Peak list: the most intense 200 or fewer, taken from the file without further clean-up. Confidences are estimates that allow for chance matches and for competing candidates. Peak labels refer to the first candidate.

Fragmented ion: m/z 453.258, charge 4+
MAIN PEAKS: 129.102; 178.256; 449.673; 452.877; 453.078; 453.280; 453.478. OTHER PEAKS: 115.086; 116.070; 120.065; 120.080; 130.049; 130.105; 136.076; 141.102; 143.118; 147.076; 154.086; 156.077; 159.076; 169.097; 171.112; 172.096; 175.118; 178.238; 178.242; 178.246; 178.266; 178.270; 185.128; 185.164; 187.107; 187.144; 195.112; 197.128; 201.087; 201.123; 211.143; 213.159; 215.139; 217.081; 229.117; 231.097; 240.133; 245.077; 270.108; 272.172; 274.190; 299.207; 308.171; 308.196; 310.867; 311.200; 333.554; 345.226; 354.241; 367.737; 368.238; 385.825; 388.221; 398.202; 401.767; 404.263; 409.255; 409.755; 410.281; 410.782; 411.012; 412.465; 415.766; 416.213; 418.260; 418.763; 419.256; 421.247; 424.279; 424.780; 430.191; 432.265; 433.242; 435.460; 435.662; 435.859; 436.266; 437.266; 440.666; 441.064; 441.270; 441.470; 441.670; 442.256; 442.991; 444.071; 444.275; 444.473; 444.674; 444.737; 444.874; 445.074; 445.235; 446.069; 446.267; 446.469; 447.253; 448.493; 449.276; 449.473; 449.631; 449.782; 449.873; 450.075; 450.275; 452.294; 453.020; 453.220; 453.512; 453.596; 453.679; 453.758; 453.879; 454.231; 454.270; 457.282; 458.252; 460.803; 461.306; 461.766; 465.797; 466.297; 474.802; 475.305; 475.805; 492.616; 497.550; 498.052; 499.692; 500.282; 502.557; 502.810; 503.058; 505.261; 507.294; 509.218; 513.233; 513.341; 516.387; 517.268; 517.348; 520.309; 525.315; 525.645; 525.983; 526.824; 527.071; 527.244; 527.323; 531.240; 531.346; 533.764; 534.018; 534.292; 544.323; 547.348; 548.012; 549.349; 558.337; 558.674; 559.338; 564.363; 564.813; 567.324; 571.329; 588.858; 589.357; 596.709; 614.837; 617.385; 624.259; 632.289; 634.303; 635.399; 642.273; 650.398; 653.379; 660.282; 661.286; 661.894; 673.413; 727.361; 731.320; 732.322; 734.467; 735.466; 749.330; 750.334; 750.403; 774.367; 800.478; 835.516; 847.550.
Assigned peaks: b3-H2O++ 141.102; y2-H2O 201.087; b3 299.207; b7++ 367.737; b7++ isotope 368.238; b8-NH3++ 415.766; b4-H2O 418.260; b8++ 424.279; b8++ isotope 424.780; b4 436.266; b4 isotope 437.266; b9-H2O++ 465.797; b9-H2O++ isotope 466.297; b9++ 474.802; b9++ isotope 475.305; b9++ 2nd isotope 475.805; y5 505.261; b10++ 531.346; b5 564.363; b11++ 588.858; b11++ isotope 589.357; b6-H2O 617.385; y6 634.303; b6 635.399; b12++ 653.379; y7-H2O 731.320; y7-H2O isotope 732.322; b7 734.467; b7 isotope 735.466; y7 749.330; y7 isotope 750.334; b8 847.550
Hits: {"KAVHKAVLTIDEKGTEA": "99%"}
Modifications: none
Matched intensity: 15%
Bond coverage: 10 of 16
Source protein: Alpha-1-antitrypsin (SERPINA1, P01009)
Neutral mass: 1809.003 Da
Order not shown by the fragments: K1-V3, K13-A17

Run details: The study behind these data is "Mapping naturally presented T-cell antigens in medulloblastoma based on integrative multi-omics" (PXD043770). Sample origin: Homo sapiens. Sample details: material: brain tumor tissue; clinical group: medulloblastoma; extract: HLA class II immunoprecipitation (Tü39 and L243). Was there a digestion step? No, the peptides were measured without protease treatment. Instrument: Orbitrap Fusion Lumos; fragmentation: HCD.